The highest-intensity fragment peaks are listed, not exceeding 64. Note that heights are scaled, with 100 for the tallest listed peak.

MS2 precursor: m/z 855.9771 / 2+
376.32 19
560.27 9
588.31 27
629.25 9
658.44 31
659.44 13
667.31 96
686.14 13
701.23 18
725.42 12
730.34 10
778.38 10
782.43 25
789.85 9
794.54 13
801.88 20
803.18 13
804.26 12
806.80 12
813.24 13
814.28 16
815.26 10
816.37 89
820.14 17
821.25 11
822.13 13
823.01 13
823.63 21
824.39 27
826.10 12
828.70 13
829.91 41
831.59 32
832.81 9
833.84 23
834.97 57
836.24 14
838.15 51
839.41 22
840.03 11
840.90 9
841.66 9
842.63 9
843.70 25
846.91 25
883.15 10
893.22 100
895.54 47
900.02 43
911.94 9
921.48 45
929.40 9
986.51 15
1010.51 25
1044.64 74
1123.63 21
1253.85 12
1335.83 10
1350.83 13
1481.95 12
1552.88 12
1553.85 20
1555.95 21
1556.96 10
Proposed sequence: [TMT6plex]-MGK[Acetyl]IDIDYQK[TMT6plex]
Probability correct: 0.99
Modified residues: a TMT 6/10/11-plex tag on the N-terminus, acetylation on K3 and a TMT 6/10/11-plex tag on K10 | Intensity explained: 33% | Backbone bonds with an ion: 7 of 9 | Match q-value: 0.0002 | Organism: Homo sapiens | Residues the ladder does not order: G2-K3, Y8-Q9
Marked peaks:
y1: 376.32
y3: 667.31
y4: 782.43
y5: 895.54
y6: 1010.51
y7: 1123.63
y9: 1350.83
b3: 588.31
b5: 816.37
b6: 929.40
b7: 1044.64
a3: 560.27
precursor-H2O++: 846.91

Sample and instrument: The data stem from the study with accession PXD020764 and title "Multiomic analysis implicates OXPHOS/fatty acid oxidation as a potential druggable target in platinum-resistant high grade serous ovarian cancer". Source species: Homo sapiens. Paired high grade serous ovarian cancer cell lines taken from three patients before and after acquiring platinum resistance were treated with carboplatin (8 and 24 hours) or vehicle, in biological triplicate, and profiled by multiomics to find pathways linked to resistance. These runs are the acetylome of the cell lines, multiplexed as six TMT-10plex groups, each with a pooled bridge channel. The sample: material: cells; health: high grade serous ovarian cancer; extract: acetyl-lysine peptide enrichment (acetylome); multiplexed conditions: cell line pairs (platinum-sensitive and resistant), carboplatin 8 h, 24 h or vehicle, plus bridge channel. Protein digestion was performed with trypsin. How were the spectra acquired? On Orbitrap Fusion, using CID. The fragment scans are low resolution (about ±0.5 m/z).